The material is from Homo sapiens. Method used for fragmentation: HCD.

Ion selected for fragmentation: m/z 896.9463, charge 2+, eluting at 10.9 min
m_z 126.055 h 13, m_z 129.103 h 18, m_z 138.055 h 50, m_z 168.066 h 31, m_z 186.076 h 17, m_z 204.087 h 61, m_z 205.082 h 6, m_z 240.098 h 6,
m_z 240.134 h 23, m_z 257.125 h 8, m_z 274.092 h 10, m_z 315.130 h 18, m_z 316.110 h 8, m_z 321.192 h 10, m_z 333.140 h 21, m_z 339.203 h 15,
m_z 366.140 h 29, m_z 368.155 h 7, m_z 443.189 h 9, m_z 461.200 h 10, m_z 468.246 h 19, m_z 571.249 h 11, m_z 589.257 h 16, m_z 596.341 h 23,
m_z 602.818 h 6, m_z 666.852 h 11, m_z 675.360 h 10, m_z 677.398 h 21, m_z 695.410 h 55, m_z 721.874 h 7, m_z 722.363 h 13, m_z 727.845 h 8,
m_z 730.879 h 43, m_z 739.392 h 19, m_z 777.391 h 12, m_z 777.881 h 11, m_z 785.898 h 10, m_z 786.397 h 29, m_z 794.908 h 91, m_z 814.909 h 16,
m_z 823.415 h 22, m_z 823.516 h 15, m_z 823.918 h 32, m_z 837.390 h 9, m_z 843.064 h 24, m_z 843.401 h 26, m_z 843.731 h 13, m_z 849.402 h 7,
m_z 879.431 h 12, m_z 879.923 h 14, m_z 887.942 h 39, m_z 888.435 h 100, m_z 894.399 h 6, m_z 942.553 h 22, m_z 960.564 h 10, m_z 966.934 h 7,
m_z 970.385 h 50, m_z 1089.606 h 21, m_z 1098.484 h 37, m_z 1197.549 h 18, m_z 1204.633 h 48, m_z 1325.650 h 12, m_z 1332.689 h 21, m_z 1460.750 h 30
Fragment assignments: [(205.082, "y2"), (240.134, "b2"), (257.125, "int. QQ"), (315.130, "y3-18"), (316.110, "y3-17"), (321.192, "b3-18"), (333.140, "y3"), (339.203, "b3"), (443.189, "y4-18"), (461.200, "y4"), (468.246, "b4"), (571.249, "y5-18"), (589.257, "y5"), (596.341, "b5"), (602.818, "b10^2"), (666.852, "b11^2"), (677.398, "b6-18"), (695.410, "b6"), (721.874, "b12-18^2"), (722.363, "b12-17^2"), (727.845, "y12^2"), (730.879, "b12^2"), (785.898, "b13-18^2"), (786.397, "b13-17^2"), (794.908, "b13^2"), (814.909, "b14-17^2"), (823.415, "b14^2"), (823.918, "b14^2+i"), (887.942, "precursor-18^2"), (888.435, "precursor-17^2"), (942.553, "b8-18"), (960.564, "b8"), (970.385, "y8"), (1089.606, "b9"), (1098.484, "y9"), (1197.549, "y10"), (1204.633, "b10"), (1325.650, "y11"), (1332.689, "b11"), (1460.750, "b12")]
Candidate sequences:
1. [Gln->pyro-Glu]-QKVEKVKHEDQQQGE [very strong, 99%]
Monoisotopic mass: 1791.8751 Da
Precursor mass error: +1.6 ppm
Intensity explained: 69%
Bonds covered: 13 of 14
Precursor neutral mass: 1791.878 Da
Order not shown by the fragments: Q1-K2